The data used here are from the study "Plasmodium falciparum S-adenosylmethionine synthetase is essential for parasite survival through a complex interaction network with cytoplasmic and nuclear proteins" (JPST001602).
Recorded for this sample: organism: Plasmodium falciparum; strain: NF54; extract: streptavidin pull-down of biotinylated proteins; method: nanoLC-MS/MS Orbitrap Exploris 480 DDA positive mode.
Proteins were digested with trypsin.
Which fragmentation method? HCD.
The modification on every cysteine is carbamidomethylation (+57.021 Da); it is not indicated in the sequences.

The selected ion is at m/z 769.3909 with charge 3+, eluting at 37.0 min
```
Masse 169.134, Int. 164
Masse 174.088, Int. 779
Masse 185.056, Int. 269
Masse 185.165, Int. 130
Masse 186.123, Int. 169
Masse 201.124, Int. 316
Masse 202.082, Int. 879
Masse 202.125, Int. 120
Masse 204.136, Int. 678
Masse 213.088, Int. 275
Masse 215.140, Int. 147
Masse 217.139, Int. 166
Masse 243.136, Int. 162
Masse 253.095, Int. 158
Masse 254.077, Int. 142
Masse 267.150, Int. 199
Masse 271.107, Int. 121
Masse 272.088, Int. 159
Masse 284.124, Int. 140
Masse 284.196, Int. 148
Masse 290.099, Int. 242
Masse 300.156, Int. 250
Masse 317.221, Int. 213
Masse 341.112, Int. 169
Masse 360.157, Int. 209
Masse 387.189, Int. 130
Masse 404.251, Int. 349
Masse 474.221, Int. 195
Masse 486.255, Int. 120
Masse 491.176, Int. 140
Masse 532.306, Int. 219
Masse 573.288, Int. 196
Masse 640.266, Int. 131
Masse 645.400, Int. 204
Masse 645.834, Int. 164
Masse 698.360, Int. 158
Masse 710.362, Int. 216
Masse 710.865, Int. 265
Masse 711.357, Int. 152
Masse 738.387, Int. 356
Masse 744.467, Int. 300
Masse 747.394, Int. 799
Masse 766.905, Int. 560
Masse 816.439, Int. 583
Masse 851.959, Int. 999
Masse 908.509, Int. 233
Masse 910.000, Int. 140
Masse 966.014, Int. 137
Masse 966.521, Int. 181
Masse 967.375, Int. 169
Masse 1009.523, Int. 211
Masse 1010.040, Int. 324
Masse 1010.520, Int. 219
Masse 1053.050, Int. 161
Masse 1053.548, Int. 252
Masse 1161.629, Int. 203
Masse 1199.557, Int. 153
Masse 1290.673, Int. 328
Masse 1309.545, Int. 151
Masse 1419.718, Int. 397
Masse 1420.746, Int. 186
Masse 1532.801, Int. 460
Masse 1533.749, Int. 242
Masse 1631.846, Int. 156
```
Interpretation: NSSSDIAVLEECEKVLQSIGK (prob. 0.99)
Molecular formula: C96H164N26O37S | Calculated monoisotopic mass: 2305.1471 Da | Bond coverage: 16 of 20 | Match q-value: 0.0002 | Precursor neutral mass: 2305.151 Da
Marked peaks: y15^2 851.959, b2 202.082, a2 174.088, y2 204.136, y14^2 816.439, y13^2 766.905, y13 1532.801, y12 1419.718, y4 404.251, y11 1290.673, int(SI) 201.124, y7 744.467, b2-NH3 185.056, y12^2+i 710.865, y19^2+i 1053.548, int(DIA) 300.156, int(SSD) 290.099, y16^2 908.509, y5 532.306, y12^2 710.362, y3 317.221, y18^2 1009.523, y6 645.400, y10 1161.629, y17^2+i 966.521, y2-H2O 186.123, y11^2 645.834, int(LE) 243.136, y19^2 1053.050, b3-NH3 272.088, y14 1631.846, int(IAV) 284.196, int(LE-CO) 215.140, b5 491.176, y17^2 966.014, int(SDIA) 387.189, b3-H2O 271.107